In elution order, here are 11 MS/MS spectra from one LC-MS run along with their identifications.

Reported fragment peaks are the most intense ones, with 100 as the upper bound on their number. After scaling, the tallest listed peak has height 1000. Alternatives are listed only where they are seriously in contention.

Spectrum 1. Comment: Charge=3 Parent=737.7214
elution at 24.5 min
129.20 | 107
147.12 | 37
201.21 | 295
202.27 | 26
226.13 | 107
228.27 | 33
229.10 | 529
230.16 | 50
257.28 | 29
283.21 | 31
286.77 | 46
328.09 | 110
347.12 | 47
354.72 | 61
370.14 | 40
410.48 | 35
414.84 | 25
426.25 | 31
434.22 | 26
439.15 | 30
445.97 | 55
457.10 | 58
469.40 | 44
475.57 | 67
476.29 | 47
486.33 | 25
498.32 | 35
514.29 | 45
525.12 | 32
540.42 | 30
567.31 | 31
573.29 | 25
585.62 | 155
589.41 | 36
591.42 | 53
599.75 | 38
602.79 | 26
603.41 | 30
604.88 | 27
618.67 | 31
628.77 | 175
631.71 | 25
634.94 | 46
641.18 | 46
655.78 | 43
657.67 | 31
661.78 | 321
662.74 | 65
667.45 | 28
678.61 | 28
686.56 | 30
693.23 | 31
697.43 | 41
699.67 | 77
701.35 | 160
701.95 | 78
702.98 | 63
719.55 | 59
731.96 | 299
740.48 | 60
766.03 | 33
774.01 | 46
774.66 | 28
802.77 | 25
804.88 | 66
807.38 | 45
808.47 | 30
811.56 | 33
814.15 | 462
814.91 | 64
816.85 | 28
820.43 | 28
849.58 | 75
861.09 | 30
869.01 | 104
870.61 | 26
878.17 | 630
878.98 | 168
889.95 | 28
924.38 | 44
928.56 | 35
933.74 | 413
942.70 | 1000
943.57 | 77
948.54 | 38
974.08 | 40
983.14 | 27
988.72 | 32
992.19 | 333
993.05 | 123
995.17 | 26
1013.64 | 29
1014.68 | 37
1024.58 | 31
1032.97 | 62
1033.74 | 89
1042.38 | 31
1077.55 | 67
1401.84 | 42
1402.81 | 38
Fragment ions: 129.20 = y1-H2O; 147.12 = y1; 201.21 = a2; 229.10 = b2; 328.09 = b3; 347.12 = y3; 457.10 = b4; 476.29 = y4; 514.29 = b5; 585.62 = y17+++ or b6; 591.42 = y5; 603.41 = y11++; 628.77 = y18+++; 661.78 = y19+++; 701.35 = y13++ or y6-H2O; 731.96 = p-H2O+++; 814.15 = y15++; 820.43 = y7; 849.58 = y16++; 878.17 = y17++; 942.70 = y18++; 948.54 = y9; 992.19 = y19++; 1077.55 = y10; 1401.84 = y13; 1402.81 = y13 M+1
Proposed sequence: DLVEGAPKPVKEGATKDEAEK, probability 0.99
Monoisotopic mass: 2210.1430 Da; Share of listed intensity explained: 59%; Protein: Large ribosomal subunit protein bL12 (rplL, A9W8N7)

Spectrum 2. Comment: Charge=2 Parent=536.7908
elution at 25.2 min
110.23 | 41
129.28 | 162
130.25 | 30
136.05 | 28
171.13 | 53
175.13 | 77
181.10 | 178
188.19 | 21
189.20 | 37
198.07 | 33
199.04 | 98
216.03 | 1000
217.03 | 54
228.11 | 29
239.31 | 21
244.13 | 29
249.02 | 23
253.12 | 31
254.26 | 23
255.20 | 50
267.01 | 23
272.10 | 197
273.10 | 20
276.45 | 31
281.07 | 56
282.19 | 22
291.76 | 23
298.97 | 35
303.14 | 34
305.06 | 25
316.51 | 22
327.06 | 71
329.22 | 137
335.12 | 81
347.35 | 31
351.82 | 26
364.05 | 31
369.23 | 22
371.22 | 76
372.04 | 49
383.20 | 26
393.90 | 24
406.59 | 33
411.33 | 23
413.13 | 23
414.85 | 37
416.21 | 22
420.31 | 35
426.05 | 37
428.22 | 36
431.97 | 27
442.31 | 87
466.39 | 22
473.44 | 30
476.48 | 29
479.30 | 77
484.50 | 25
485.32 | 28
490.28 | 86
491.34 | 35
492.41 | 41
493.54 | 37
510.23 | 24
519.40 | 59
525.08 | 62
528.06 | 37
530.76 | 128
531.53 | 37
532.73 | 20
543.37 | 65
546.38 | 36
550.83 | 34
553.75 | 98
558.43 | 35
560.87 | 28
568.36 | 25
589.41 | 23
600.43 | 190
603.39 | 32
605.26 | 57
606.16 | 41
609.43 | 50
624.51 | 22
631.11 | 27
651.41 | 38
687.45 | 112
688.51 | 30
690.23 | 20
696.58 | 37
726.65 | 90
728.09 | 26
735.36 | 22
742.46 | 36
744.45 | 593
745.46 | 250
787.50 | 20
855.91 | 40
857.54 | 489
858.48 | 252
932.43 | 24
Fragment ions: 175.13 = y1; 188.19 = a2; 198.07 = b2-H2O; 199.04 = b2-NH3; 216.03 = b2; 255.20 = y2-NH3; 272.10 = y2 or y5++; 329.22 = b3; 369.23 = b4-NH3; 371.22 = y3; 442.31 = y4; 543.37 = y5; 600.43 = y6; 687.45 = y7; 688.51 = y7 M+1; 744.45 = y8; 745.46 = y8 M+1; 857.54 = y9; 858.48 = y9 M+1
Proposed sequence: SQLGSGTAVPR, probability 0.99
Monoisotopic mass: 1071.5673 Da; Share of listed intensity explained: 54%

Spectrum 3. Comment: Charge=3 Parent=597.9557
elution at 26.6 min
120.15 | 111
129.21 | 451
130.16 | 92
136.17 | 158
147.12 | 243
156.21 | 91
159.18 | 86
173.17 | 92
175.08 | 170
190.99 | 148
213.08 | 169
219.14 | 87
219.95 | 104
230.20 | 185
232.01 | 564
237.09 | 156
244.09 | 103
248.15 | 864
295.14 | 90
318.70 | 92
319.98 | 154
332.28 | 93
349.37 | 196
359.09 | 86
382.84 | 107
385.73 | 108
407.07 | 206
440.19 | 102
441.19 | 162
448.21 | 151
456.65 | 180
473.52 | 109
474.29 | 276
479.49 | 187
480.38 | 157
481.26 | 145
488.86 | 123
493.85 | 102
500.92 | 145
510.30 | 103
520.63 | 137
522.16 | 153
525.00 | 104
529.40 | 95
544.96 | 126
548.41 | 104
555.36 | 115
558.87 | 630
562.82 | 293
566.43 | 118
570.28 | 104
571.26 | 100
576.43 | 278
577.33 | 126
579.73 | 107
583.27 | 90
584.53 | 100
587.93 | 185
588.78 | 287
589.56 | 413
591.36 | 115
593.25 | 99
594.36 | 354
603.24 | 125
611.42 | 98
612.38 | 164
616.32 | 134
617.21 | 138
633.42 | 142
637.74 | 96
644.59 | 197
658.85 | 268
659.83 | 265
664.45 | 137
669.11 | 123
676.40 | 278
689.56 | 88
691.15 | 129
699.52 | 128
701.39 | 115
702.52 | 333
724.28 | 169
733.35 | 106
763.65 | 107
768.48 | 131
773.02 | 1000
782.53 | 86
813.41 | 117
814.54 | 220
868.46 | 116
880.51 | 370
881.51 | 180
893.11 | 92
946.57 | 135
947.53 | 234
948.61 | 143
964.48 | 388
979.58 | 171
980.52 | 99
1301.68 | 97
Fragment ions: 129.21 = y1-H2O; 136.17 = Imm-Y; 147.12 = y1; 230.20 = y2-H2O; 244.09 = b2; 248.15 = y2; 441.19 = b8++; 558.87 = b10++; 594.36 = b11++; 658.85 = b12++; 676.40 = y6; 773.02 = b14++; 813.41 = y7; 880.51 = b8; 881.51 = b8 M+1
Proposed sequence: SRYGAETDVHAEIDTK, probability 0.99
Monoisotopic mass: 1790.8435 Da; Share of listed intensity explained: 30%; Protein: Transcription termination/antitermination protein NusA (nusA, A0A2N9AQV6)

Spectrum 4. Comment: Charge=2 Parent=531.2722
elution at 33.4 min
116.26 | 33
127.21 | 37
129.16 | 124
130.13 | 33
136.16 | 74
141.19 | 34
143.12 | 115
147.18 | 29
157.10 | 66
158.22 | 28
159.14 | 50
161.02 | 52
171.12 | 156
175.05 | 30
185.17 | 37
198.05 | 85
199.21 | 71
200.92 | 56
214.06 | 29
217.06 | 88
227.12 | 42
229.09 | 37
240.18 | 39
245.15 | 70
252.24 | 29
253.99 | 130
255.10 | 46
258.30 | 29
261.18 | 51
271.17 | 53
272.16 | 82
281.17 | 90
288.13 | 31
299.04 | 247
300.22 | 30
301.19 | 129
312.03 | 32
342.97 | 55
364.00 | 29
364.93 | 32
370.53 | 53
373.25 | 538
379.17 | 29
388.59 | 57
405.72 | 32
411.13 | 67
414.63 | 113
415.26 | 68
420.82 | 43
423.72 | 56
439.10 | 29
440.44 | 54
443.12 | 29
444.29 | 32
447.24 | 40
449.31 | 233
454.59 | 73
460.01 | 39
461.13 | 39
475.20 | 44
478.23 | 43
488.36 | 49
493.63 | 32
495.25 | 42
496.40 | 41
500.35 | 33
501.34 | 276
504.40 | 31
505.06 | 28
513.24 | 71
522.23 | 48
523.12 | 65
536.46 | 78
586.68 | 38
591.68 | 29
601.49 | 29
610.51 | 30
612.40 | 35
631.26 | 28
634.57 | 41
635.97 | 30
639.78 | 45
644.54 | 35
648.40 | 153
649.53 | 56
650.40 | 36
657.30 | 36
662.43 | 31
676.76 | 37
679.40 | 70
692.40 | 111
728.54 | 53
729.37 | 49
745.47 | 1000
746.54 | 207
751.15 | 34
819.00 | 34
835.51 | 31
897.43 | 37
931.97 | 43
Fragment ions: 129.16 = b2; 198.05 = b3-H2O; 272.16 = y2; 373.25 = y7++; 444.29 = y4; 501.34 = y5; 648.40 = y6; 649.53 = y6 M+1; 745.47 = y7; 746.54 = y7 M+1
Proposed sequence: GASTPFGTAPR, probability 0.99
Monoisotopic mass: 1060.5302 Da; Share of listed intensity explained: 35%

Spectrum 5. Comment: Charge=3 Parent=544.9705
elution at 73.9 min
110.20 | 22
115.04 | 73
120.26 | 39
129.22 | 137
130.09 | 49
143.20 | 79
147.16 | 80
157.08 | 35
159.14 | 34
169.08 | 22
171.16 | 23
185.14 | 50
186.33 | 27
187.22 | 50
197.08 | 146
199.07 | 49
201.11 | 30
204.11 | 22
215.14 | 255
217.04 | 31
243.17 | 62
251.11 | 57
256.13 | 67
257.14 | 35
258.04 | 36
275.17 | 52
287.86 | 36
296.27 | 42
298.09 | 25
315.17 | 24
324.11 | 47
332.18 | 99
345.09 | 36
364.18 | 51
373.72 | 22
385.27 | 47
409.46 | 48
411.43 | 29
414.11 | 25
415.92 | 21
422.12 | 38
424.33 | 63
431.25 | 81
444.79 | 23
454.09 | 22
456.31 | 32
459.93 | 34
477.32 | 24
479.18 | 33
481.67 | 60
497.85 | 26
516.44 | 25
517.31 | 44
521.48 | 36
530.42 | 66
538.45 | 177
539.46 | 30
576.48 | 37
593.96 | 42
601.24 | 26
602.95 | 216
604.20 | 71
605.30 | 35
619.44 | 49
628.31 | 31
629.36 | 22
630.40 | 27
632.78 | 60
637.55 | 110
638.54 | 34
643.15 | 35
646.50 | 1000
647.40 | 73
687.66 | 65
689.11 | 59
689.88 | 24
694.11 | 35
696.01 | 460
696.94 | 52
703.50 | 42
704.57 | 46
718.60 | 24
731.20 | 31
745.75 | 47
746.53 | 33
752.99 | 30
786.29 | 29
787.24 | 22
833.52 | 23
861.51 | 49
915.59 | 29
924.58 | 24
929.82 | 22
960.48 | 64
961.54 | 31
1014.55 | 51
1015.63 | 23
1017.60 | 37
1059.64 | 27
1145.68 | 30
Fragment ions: 129.22 = y1-H2O or y2-H2O++; 147.16 = y1; 215.14 = a2 or b4++; 243.17 = b2; 275.17 = y2; 332.18 = y3; 431.25 = y4; 538.45 = y9++; 602.95 = y10++; 637.55 = y11-H2O++; 646.50 = y11++; 696.01 = y12++
Proposed sequence: EIVSELDRFIVGQK, probability 0.99
Monoisotopic mass: 1631.8883 Da; Share of listed intensity explained: 44%; Protein: ATP-dependent protease ATPase subunit HslU (hslU, A9W0F3)

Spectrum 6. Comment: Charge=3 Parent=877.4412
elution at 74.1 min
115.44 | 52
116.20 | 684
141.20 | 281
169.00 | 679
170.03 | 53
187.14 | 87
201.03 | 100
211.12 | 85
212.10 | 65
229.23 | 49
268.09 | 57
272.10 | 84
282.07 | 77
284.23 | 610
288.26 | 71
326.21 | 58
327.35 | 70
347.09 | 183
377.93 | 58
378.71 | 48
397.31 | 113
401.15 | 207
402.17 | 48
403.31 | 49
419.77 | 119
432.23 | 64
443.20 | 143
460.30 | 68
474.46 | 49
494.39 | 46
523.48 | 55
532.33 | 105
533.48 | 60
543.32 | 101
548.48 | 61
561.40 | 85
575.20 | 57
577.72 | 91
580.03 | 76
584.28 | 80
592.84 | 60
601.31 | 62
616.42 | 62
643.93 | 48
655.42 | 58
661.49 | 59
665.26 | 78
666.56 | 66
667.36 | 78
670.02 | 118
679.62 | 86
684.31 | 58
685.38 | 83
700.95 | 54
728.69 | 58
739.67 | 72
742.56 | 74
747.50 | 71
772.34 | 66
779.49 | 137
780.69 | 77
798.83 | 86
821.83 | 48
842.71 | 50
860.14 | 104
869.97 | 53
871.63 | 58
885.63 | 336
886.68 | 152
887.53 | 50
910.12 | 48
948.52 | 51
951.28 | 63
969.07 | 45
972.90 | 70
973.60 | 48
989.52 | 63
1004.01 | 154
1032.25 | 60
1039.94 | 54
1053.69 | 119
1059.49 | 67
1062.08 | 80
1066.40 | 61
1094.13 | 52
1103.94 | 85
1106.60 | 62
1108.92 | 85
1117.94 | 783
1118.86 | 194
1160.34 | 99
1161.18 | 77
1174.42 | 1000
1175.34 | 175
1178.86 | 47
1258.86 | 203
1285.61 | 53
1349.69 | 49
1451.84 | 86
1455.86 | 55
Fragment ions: 116.20 = y1; 169.00 = y2-H2O; 187.14 = y2; 211.12 = b2-NH3; 284.23 = y3; 326.21 = b3-NH3; 397.31 = y4; 443.20 = b9++; 667.36 = b7-H2O; 670.02 = b14-H2O++; 685.38 = b7; 772.34 = b8; 842.71 = b17++; 885.63 = b9; 886.68 = b9 M+1; 973.60 = y19++; 1108.92 = y22++ or b22-H2O++; 1117.94 = b22++; 1174.42 = b23++; 1285.61 = b13; 1455.86 = b15
Proposed sequence: RADAAAESLPSTDAVLDGQHVELPAP, probability 0.90
Monoisotopic mass: 2629.2984 Da; Share of listed intensity explained: 46%; Protein: Threonine--tRNA ligase (thrS, A0A2N9AS65)

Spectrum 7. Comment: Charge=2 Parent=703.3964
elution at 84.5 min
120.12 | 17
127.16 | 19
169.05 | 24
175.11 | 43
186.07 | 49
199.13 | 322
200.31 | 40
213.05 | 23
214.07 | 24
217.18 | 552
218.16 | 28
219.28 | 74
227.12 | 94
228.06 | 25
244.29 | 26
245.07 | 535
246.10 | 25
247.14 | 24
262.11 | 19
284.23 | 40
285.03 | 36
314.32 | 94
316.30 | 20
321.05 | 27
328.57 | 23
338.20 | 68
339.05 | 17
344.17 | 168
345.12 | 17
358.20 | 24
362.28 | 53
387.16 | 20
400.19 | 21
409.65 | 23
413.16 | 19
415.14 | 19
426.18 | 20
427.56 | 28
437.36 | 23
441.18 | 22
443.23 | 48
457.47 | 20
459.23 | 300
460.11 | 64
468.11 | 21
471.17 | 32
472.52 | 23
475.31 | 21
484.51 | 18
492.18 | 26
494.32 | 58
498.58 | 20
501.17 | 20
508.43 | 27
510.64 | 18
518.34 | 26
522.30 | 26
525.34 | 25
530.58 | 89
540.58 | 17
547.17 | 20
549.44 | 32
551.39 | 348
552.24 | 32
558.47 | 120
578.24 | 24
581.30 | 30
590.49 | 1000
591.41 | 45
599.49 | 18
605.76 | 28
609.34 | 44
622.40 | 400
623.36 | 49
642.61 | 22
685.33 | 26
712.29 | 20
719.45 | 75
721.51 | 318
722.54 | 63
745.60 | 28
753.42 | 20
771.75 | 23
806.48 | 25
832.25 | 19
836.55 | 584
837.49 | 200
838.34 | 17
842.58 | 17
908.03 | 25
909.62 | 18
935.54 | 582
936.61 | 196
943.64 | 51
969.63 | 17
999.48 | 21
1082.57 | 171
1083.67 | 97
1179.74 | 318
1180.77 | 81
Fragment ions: 120.12 = Imm-F; 175.11 = y1; 199.13 = a2; 227.12 = b2; 338.20 = y2; 437.36 = y3; 459.23 = y9-H2O++; 494.32 = y4; 551.39 = y5; 552.24 = y5 M+1; 590.49 = y11++; 622.40 = y6; 623.36 = y6 M+1; 721.51 = y7; 722.54 = y7 M+1; 836.55 = y8; 837.49 = y8 M+1; 935.54 = y9; 936.61 = y9 M+1; 969.63 = b10; 1082.57 = y10; 1083.67 = y10 M+1; 1179.74 = y11; 1180.77 = y11 M+1
Proposed sequence: LLPFVDVAGGVYR, probability 0.99
Monoisotopic mass: 1404.7765 Da; Share of listed intensity explained: 61%

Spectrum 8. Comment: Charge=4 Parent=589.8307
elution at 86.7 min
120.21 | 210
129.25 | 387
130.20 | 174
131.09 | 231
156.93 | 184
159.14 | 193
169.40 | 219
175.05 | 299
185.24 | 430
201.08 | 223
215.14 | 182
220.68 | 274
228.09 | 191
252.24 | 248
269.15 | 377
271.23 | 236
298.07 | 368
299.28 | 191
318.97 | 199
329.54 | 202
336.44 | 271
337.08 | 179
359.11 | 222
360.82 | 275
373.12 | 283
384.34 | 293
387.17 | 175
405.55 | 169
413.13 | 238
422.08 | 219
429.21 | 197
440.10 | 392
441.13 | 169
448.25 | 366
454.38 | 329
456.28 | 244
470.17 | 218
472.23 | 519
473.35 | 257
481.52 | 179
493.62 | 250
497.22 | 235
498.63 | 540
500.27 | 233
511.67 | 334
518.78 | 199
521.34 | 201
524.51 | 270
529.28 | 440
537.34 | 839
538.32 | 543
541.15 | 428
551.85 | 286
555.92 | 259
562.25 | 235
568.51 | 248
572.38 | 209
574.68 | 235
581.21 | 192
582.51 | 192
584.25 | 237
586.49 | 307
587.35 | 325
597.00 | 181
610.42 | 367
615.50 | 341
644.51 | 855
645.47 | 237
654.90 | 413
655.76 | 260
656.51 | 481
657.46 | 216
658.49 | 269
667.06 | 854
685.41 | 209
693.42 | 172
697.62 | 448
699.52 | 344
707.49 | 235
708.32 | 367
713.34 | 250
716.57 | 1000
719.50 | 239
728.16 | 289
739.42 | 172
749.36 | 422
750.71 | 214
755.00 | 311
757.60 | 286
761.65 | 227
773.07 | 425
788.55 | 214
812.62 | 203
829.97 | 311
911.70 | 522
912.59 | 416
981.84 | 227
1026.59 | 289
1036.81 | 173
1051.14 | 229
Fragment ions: 159.14 = b2; 175.05 = y1; 454.38 = y4-H2O; 456.28 = b5; 587.35 = y5; 610.42 = y12++; 644.51 = y6; 645.47 = y6 M+1; 699.52 = b8; 716.57 = y14++; 757.60 = y7; 773.07 = y15++; 812.62 = b9; 829.97 = y16++; 911.70 = y9; 1051.14 = y21++
Proposed sequence: SAPAEAATLLVIGHNPGLGDLALR, probability 0.99
Monoisotopic mass: 2355.2910 Da; Share of listed intensity explained: 20%; Protein: Phosphoglycerate mutase (TK0001_0671, A0A2N9AIZ5)

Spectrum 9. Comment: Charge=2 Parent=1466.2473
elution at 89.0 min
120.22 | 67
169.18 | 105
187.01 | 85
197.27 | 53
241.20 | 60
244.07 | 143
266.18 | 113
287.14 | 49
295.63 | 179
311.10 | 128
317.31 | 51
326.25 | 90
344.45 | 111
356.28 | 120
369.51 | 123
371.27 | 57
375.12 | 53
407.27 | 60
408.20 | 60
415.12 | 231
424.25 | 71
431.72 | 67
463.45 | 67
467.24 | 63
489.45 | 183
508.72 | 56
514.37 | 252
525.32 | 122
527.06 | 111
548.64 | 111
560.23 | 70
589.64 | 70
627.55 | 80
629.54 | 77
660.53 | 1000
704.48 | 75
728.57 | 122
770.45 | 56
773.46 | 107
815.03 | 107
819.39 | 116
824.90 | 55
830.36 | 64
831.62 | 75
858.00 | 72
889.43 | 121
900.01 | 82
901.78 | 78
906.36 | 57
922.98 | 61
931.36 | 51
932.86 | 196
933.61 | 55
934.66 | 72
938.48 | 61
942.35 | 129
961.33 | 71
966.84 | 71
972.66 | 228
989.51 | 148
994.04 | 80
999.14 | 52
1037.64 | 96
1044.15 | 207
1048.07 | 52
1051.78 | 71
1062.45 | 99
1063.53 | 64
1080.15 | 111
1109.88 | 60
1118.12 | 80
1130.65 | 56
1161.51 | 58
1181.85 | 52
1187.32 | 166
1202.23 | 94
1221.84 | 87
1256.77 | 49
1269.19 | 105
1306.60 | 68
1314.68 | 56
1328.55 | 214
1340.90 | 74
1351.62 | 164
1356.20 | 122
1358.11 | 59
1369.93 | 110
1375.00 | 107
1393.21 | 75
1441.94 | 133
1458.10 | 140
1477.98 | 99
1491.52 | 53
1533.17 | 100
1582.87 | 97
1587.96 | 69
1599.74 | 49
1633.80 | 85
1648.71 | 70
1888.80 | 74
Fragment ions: 120.22 = Imm-F; 317.31 = y3; 660.53 = y6; 773.46 = y7; 830.36 = y8; 906.36 = b7-NH3; 972.66 = y10; 1080.15 = b21++; 1369.93 = y15; 1458.10 = p-NH3++; 1491.52 = b12; 1633.80 = b14; 1888.80 = b17
Proposed sequence: WVSC(cam)NIYSTQDHAAAAIAAAGIPVFAVK, probability 0.90
Monoisotopic mass: 2930.4749 Da; Share of listed intensity explained: 21%; Protein: Adenosylhomocysteinase (ahcY, A9VYP7)

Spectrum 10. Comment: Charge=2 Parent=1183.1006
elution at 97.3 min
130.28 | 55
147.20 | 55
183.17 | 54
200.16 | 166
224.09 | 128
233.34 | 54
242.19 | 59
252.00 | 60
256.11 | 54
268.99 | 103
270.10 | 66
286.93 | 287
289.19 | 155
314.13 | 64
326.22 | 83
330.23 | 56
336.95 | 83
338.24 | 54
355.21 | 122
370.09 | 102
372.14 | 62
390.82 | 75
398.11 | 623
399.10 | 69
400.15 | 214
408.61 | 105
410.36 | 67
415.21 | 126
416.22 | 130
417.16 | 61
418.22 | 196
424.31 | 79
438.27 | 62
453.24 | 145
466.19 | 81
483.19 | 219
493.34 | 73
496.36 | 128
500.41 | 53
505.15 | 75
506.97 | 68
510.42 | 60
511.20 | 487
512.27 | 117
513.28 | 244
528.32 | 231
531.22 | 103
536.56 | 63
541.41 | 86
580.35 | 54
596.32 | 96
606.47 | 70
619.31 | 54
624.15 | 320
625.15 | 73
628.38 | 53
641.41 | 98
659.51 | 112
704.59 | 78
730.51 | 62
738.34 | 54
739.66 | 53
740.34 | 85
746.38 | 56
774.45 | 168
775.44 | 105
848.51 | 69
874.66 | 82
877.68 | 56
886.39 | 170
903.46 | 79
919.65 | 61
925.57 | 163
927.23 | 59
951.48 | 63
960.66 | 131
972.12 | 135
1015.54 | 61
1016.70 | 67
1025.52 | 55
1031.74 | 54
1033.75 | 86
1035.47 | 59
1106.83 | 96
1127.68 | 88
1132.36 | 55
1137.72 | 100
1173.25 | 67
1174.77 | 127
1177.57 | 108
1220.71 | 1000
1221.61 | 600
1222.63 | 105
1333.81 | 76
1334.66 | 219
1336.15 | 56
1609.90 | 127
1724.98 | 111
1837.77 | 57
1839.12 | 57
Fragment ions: 147.20 = y1; 200.16 = y2-H2O; 289.19 = y3; 398.11 = b4-NH3; 399.10 = b4-NH3 M+1; 415.21 = b4; 418.22 = y4; 500.41 = a5; 510.42 = b5-H2O; 511.20 = b5-NH3; 512.27 = b5-NH3 M+1; 513.28 = y5-H2O; 528.32 = b5; 531.22 = y5; 641.41 = b6; 659.51 = y6; 738.34 = b7-H2O; 774.45 = y7; 775.44 = y7 M+1; 886.39 = b8-NH3; 903.46 = b8; 919.65 = y16++; 960.66 = y9; 1015.54 = b9-NH3; 1127.68 = b10-H2O; 1220.71 = y11; 1221.61 = y11 M+1; 1333.81 = y12; 1609.90 = y14; 1724.98 = y15
Proposed sequence: QSAQLLDFEIPYSVDQIEAAK, probability 0.99
Monoisotopic mass: 2364.1849 Da; Share of listed intensity explained: 48%; Protein: Branched-chain-amino-acid aminotransferase (ilvE, A0A1P8QTZ3)

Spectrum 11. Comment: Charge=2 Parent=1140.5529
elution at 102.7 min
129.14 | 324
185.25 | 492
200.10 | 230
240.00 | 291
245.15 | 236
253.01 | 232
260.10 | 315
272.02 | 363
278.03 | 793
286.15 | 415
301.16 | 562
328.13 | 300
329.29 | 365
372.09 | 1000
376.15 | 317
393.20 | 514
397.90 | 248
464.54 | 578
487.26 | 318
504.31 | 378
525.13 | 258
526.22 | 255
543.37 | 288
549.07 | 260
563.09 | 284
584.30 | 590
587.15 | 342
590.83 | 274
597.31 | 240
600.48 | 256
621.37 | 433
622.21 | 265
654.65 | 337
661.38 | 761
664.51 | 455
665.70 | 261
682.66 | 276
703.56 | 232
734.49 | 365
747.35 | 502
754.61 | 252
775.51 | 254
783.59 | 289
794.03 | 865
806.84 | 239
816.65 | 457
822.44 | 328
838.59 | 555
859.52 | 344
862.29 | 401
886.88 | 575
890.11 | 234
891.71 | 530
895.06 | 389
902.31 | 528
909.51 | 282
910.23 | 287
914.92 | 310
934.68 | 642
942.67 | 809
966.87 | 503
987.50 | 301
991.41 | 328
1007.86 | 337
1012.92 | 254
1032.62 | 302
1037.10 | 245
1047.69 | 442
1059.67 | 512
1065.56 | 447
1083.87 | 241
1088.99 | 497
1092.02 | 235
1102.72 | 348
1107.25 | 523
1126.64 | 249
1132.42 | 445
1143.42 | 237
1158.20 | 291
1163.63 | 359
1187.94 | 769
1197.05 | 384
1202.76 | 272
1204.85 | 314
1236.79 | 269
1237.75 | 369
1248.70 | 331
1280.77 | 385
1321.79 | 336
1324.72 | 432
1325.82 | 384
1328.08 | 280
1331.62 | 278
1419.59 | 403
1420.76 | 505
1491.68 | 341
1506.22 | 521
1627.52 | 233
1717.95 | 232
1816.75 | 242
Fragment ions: 129.14 = y1-H2O; 278.03 = y2; 393.20 = y3; 464.54 = y4; 563.09 = y5; 597.31 = b9++; 664.51 = b5; 665.70 = b5 M+1; 775.51 = b6-H2O; 902.31 = y15++; 1202.76 = y11; 1331.62 = y12; 1419.59 = b11; 1717.95 = b14; 1816.75 = b15
Proposed sequence: SFQDWEREDLIANLVADMK, probability 0.90
Monoisotopic mass: 2279.0892 Da; Share of listed intensity explained: 15%; Protein: Catalase (katA, A0A1S1NVM4)

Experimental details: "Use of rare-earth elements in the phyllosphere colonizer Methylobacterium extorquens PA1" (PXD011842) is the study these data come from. This sample is of Methylorubrum extorquens PA1 origin. Conditions of this sample: strain: PA1; material: bacterial cells. Proteins were subjected to digestion with trypsin. Measured on Orbitrap Fusion (HCD). The fragment scans are low resolution (about ±0.5 m/z).